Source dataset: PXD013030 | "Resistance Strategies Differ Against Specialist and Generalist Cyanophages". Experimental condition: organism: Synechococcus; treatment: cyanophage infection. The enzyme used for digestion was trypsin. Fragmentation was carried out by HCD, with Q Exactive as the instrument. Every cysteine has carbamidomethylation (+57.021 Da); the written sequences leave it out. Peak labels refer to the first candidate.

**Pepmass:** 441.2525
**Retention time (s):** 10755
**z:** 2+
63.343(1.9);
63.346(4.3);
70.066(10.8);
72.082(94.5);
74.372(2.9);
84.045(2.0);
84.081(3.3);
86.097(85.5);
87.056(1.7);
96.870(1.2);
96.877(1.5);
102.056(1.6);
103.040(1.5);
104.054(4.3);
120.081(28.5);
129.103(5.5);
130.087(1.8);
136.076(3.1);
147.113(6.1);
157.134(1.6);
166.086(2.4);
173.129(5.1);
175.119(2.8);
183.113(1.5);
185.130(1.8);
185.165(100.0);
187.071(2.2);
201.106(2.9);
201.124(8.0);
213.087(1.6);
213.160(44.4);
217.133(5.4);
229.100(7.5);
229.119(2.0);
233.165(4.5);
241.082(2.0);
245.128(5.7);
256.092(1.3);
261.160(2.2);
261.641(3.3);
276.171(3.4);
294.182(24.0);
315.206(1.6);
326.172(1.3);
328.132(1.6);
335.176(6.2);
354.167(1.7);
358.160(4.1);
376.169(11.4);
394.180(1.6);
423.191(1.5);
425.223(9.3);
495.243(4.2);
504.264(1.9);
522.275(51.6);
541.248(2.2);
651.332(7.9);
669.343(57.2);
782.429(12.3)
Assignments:
147.113	y1 +K
294.182	y2 +F
425.223	y3 +M
522.275	y4 +P
261.641	y4^2+
669.343	y5 +F
335.176	y5^2+
782.429	y6 +L
213.160	b2 +VL
129.103	y1-H2O
130.087	y1-NH3
276.171	y2-H2O
504.264	y4-H2O
185.165	a2
201.106	internal PM-CO
217.133	internal FP-CO
229.100	internal PM
233.165	internal LF-CO
245.128	internal FP
261.160	internal LF
376.169	internal FPM
70.066	immonium P
72.082	immonium V
84.081	immonium K-NH3
86.097	immonium L/I
104.054	immonium M
120.081	immonium F
Ranked matches: {"VLFPMFK": "99%"}
Modified residues: none | Chemical formula: C45H68N8O8S | Monoisotopic mass: 880.4881 Da | Mass error: +2.7 ppm | Explained intensity: 88% | Cleavages seen: 6 of 6 | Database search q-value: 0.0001 | Order not fixed by the main ion series: none